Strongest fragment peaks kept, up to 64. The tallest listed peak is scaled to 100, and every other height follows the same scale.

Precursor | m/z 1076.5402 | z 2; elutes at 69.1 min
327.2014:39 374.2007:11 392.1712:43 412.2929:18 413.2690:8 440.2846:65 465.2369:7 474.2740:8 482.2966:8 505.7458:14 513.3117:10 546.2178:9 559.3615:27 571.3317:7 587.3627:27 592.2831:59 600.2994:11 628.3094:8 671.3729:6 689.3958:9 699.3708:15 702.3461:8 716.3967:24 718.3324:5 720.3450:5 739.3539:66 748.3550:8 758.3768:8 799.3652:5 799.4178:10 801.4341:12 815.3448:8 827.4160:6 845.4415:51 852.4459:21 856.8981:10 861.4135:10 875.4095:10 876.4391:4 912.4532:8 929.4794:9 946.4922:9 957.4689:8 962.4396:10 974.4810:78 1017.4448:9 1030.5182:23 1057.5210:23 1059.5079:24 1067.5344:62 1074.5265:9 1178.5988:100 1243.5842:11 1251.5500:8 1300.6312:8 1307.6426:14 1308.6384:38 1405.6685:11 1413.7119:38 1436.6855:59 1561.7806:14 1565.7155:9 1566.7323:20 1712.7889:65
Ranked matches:
  VLNIFEEETPQIFSLC(cam)GR | 0.99
Chemical formula: C96H150N24O30S
Precursor error: -0.6 ppm
Backbone bonds with an ion: 10 of 17
Observed mass: 2151.066 Da
Residues whose order the peaks leave open: V1-N3, T9-Q11, S14-L15, C16-R18
What each peak is: {"327.2014": "b3", "392.1712": "y3", "412.2929": "a4", "440.2846": "b4", "559.3615": "a5", "587.3627": "b5", "592.2831": "y5", "699.3708": "b6-NH3", "716.3967": "b6", "739.3539": "y6", "827.4160": "b7-H2O", "845.4415": "b7", "852.4459": "y7", "856.8981": "y14 2+", "946.4922": "a8", "957.4689": "b8-NH3", "974.4810": "b8", "1057.5210": "b9-H2O", "1067.5344": "precursor-H2O 2+", "1178.5988": "y10", "1300.6312": "b11", "1307.6426": "y11", "1413.7119": "b12", "1436.6855": "y12", "1565.7155": "y13", "1712.7889": "y14"}

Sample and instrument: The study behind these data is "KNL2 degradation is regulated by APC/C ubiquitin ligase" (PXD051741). Sample species: Arabidopsis thaliana. Experimental condition: extract: IgG bead affinity purification, in-gel tryptic digest. The peptides result from digestion with trypsin. Mass spectrometer: maXis.